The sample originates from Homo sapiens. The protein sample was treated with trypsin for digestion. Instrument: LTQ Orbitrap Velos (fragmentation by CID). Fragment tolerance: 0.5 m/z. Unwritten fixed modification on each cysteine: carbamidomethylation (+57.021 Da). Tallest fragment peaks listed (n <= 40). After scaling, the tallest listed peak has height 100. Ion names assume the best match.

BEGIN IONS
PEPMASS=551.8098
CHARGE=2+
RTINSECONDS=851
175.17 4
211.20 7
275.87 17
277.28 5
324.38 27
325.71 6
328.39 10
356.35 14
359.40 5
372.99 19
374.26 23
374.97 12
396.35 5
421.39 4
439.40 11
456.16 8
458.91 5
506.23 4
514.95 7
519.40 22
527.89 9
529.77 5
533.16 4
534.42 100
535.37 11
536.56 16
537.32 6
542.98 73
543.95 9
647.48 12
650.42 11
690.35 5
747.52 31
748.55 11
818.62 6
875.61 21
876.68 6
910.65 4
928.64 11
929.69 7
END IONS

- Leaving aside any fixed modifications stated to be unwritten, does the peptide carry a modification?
  Yes, as follows: methylation on R2.

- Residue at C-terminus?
  Arginine, written R.

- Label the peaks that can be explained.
  175.17 = y1 +R | 359.40 = y3 +PS | 277.28 = y5++ +PP | 650.42 = y6 +P | 325.71 = y6++ | 747.52 = y7 +P | 374.26 = y7++ | 818.62 = y8 +A | 875.61 = y9 +G | 356.35 = b4 | 275.87 = b6++ +PP | 647.48 = b7 +P | 324.38 = b7++ | 372.99 = b8++ +P | 421.39 = b9++ +P | 928.64 = b10 +S | 439.40 = y4-NH3 | 211.20 = b2-NH3 | 910.65 = b10-H2O | 328.39 = a4 | 542.98 = parent-H2O++ | 748.55 = y7 iso1 | 876.68 = y9 iso1 | 929.69 = b10 iso1

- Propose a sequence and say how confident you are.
  GR[Methyl]GAPPPPPSR
Confidence: almost certain
Close rivals: none found

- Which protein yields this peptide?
  Actin nucleation-promoting factor WASL (WASL, O00401), residues 306 to 316.

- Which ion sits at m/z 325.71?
  m/z 325.71 is due to y6++, that is, the last 6 residues (PPPPSR), charge 2+.

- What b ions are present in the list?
  b4, b6, b7, b8, b9 and b10.

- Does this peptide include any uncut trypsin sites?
  Missed sites: 0.